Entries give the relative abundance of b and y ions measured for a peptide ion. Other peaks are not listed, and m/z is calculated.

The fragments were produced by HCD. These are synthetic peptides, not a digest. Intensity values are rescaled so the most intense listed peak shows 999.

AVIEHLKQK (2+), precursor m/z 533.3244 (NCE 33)
147.113 ... 890 [y1]
171.113 ... 515 [b2]
275.171 ... 182 [y2]
284.197 ... 232 [b3]
327.208 ... 182 [y5^2]
403.266 ... 375 [y3]
448.272 ... 806 [y7^2]
653.409 ... 571 [y5]
663.382 ... 279 [b6]
782.452 ... 779 [y6]
791.477 ... 261 [b7]
895.536 ... 999 [y7]

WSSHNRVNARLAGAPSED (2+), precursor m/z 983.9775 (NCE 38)
350.119 ... 272 [y3]
447.172 ... 999 [y4]
604.805 ... 227 [b10^2]
678.355 ... 111 [y13^2]
725.377 ... 171 [b13^2]
760.895 ... 118 [b14^2]
768.354 ... 120 [b6]
803.906 ... 169 [y15^2]
917.459 ... 343 [b17^2]
986.490 ... 183 [y10]
1100.533 ... 320 [y11]
1199.601 ... 327 [y12]
1321.687 ... 93 [b11]

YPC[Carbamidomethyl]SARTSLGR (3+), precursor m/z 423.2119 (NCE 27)
175.119 ... 27 [y1]
232.140 ... 7 [y2]
261.123 ... 22 [b2]
345.224 ... 6 [y3]
380.725 ... 19 [y7^2]
424.241 ... 139 [y8^2]
432.257 ... 7 [y4]
504.256 ... 569 [y9^2]
533.304 ... 10 [y5]
547.258 ... 25 [b10^2]
552.783 ... 999 [y10^2]